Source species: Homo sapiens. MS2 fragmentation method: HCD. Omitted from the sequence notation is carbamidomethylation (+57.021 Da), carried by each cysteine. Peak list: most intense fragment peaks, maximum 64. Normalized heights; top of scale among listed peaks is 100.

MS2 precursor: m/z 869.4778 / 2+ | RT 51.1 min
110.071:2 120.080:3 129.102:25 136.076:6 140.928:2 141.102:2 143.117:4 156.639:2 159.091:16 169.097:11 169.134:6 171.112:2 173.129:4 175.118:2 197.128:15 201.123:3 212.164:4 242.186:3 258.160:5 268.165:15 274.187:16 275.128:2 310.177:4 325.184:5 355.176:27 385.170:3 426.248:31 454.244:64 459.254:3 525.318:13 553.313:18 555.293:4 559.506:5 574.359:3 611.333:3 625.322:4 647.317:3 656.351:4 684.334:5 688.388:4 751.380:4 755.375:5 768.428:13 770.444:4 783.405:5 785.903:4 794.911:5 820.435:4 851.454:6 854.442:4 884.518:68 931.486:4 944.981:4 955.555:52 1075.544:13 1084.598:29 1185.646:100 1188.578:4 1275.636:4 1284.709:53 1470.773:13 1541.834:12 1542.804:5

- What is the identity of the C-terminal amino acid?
  It is arginine (R).

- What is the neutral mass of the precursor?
  Applying (m/z − 1.00728) × 2 yields 1736.941 Da.

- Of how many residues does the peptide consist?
  It contains 16 residues.

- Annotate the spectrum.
  - 175.118: y1+
- 274.187: y2+
- 688.388: y6+
- 884.518: y8+
- 955.555: y9+
- 1084.598: y10+
- 1185.646: y11+
- 1284.709: y12+
- 1541.834: y14+
- 197.128: b2+
- 268.165: b3+
- 454.244: b4+
- 553.313: b5+
- 783.405: b7+
- 854.442: b8+
- 770.444: y7-NH3+
- 169.134: a2+
- 426.248: a4+
- 525.318: a5+
- 141.102: int. PA-CO
- 143.117: int. VA-CO
- 169.097: int. PA
- 171.112: int. VA
- 173.129: int. VT-CO
- 201.123: int. VT
- 355.176: int. PAW
- 555.293: int. PAWVT
- 684.334: int. PAWVTE
- 159.091: immonium W

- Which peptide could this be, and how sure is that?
  VPAWVTEAPVATLEVR
P(correct): 99%
Other possibilities: none

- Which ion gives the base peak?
  Ion y11+ is the peak at m/z 1185.646: the last 11 residues (TEAPVATLEVR), charge 1+.

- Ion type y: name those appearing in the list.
  y1, y2, y6, y8, y9, y10, y11, y12 and y14.

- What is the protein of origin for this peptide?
  tRNA (adenine(37)-N6)-methyltransferase (TRMO, Q9BU70), residues 325 to 340.

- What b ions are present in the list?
  b2, b3, b4, b5, b7 and b8.